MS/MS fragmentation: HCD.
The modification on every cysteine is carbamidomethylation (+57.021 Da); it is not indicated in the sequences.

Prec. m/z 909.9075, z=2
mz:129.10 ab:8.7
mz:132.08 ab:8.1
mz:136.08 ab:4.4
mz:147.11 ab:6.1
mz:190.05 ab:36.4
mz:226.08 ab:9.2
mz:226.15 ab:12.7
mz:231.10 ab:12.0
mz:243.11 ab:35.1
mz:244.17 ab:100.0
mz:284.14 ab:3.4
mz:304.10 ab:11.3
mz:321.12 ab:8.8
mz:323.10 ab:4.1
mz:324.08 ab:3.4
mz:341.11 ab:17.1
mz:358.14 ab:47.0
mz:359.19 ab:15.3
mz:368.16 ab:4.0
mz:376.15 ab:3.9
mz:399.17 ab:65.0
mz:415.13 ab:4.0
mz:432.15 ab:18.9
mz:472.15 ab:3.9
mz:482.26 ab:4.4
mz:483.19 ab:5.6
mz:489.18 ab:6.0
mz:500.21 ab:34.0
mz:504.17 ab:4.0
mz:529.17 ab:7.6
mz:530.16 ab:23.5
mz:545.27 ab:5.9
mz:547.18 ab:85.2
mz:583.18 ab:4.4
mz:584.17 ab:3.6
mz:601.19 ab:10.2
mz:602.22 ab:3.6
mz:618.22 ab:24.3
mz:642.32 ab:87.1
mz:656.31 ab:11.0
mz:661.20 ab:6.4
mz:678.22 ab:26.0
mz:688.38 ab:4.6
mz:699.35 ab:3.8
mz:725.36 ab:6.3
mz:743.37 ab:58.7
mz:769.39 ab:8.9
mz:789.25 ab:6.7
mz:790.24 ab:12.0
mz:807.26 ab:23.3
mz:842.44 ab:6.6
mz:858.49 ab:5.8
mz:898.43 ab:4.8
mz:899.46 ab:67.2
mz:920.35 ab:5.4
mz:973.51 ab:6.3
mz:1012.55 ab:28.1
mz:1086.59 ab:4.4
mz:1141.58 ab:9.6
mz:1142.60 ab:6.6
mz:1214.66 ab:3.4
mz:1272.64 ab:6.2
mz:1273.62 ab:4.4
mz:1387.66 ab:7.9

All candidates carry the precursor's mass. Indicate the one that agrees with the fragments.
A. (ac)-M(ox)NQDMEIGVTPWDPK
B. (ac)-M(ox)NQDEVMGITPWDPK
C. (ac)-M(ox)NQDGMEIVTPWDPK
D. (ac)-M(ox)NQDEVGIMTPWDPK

The answer is A. Matches among the b and y ions: 19 for A, 12 for B, 13 for C and 12 for D.

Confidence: 99%
Matched peaks: y1-H2O at 129.10, y1 at 147.11, b1 at 190.05, y2-H2O at 226.15, internal NQ at 243.11, y2 at 244.17, internal PW at 284.14, b2 at 304.10, internal NQD at 358.14, y3 at 359.19, b3-CH4SO at 368.16, internal PWD at 399.17, b3-NH3 at 415.13, b3 at 432.15, b4-CH4SO at 483.19, internal NQDM at 489.18, internal TPWD at 500.21, internal QDME at 504.17, b4-H2O at 529.17, b4-NH3 at 530.16, y4 at 545.27, b4 at 547.18, y5 at 642.32, b5-NH3 at 661.20, b5 at 678.22, y6-H2O at 725.36, y6 at 743.37, b6-NH3 at 790.24, b6 at 807.26, y7 at 842.44, y8 at 899.46, b7 at 920.35, y9 at 1012.55, y10 at 1141.58, y11 at 1272.64, y12 at 1387.66